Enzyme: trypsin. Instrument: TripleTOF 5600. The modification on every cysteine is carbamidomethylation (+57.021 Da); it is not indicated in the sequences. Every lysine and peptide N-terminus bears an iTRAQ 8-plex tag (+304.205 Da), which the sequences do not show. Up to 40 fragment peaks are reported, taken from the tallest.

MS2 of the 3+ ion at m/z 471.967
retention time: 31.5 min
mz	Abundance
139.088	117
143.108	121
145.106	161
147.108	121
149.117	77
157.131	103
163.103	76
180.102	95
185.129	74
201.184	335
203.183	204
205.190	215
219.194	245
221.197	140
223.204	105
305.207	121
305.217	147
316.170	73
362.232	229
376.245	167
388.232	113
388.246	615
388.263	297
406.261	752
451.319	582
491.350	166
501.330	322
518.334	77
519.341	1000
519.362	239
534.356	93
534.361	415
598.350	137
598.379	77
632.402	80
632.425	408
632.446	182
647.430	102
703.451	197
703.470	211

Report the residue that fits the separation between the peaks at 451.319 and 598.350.
Gap: 147.031 | Match: methionine (M) with oxidation | Residue mass: 147.035

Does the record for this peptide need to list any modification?
Yes, the peptide bears oxidation on M6.

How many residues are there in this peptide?
7 residues long.

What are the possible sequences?
TILALM(ox)K
Confidence in the match: very high, 99%
Could also be: -

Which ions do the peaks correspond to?
* 519.341 = b2
* 406.261 = b1
* 451.319 = y1
* 632.425 = b3
* 501.330 = b2-H2O
* 703.470 = b4
* 491.350 = a2
* 598.350 = y2
* 534.356 = y2-CH4SO

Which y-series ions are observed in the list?
y1 and y2.